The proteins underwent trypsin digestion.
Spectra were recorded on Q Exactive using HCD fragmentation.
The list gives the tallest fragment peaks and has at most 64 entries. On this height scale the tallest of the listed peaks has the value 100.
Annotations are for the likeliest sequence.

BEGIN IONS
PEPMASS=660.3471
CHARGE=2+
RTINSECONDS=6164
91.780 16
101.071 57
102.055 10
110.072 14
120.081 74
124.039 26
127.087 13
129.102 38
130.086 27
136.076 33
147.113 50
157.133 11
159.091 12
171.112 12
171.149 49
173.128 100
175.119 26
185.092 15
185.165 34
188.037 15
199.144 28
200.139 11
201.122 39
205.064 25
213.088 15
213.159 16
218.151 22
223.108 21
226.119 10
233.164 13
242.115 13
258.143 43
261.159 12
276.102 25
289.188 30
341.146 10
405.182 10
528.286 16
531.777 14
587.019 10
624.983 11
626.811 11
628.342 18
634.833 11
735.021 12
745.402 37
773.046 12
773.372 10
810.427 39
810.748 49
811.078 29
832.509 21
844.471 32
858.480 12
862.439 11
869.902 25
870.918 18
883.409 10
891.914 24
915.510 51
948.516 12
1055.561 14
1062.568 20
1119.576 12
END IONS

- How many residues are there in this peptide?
  Its length is 13 residues.

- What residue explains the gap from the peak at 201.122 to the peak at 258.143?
  A difference of 57.021 is observed; it matches glycine (G), residue mass 57.021.

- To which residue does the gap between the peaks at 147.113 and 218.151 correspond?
  gap=71.038; residue=alanine (A); residue mass=71.037

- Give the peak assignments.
  a2 173.128
y9 915.510
y1 147.113
b3 258.143
b2 201.122
y1-H2O 129.102
y7 745.402
y8 844.471
y3 289.188
y1-NH3 130.086
int. GM[Oxidation]A 276.102
y2 218.151
y10 1062.568
y10++ 531.777
y11 1119.576
y2-H2O 200.139
b4 405.182
imm E 102.055

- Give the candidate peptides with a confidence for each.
  SLGM[Oxidation]AVEDLVAAK, 99%

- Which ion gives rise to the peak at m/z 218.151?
  Assignment for m/z 218.151: y2, i.e. the last 2 residues (AK), charge 1+.

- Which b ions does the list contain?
  b2, b3 and b4.